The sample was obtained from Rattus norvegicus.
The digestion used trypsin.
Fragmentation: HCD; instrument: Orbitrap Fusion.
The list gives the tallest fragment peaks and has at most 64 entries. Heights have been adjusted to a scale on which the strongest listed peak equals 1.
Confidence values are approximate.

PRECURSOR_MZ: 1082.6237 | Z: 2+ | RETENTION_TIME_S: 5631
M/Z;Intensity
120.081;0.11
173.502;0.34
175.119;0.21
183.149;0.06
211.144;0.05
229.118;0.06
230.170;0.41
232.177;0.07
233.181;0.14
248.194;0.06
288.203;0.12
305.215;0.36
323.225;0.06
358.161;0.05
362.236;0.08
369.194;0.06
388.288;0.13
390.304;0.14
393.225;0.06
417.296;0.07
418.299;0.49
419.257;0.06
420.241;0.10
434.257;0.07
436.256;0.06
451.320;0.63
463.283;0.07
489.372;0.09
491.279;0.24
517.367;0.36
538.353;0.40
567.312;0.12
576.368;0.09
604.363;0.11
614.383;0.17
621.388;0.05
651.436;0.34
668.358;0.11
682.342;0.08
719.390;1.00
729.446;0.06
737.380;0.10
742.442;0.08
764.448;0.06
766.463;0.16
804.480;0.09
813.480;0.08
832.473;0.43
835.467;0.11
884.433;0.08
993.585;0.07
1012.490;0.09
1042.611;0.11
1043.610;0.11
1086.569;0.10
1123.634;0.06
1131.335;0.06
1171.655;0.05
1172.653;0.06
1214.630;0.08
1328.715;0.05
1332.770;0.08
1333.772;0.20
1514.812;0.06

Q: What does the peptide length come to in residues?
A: 14 residues long.

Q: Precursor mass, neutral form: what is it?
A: Using (m/z − 1.00728) × 2, the mass is 2163.233 Da.

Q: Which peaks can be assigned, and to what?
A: 305.215 = cleaved tag, 358.161 = int(ELD), 362.236 = b1, 451.320 = y1, 463.283 = a2, 491.279 = b2, 538.353 = y2, 567.312 = int(PLENL), 576.368 = a3, 604.363 = b3, 651.436 = y3, 682.342 = int(PLENLD), 719.390 = b4, 766.463 = y4, 804.480 = a5, 832.473 = b5, 993.585 = y6, 1042.611 = b7, 1043.610 = b7 isotope, 1171.655 = b8, 1172.653 = b8 isotope, 1332.770 = y9

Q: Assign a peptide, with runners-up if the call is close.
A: (tmtpro)-GELDLPLENLDLSK(tmtpro)
Estimated confidence: near certain, 99%

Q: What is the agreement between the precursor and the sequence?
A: Calculation gives m/z 1082.6215, hence an error of +2.1 ppm.